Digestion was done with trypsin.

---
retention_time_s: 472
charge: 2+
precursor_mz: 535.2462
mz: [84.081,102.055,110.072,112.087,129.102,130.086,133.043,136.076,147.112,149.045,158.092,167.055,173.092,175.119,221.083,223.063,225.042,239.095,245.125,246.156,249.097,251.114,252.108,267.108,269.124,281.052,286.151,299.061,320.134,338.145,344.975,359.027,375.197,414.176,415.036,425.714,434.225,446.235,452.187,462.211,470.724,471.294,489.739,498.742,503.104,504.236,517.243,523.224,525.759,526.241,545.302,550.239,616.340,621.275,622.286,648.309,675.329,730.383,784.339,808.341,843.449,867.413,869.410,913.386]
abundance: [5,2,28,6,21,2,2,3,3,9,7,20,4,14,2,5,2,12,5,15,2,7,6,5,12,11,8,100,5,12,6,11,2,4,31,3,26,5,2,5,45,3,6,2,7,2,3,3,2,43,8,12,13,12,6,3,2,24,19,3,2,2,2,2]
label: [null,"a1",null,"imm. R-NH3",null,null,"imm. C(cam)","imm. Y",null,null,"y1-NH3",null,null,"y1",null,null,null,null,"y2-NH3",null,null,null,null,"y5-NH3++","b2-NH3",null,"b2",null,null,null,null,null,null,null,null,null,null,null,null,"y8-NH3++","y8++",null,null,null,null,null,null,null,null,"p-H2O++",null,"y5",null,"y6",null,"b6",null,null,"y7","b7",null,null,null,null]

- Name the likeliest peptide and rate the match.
  ERYAGAC[+57.0215]SR
Match confidence: 99%
Next best: n/a

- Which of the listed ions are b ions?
  b2, b6 and b7.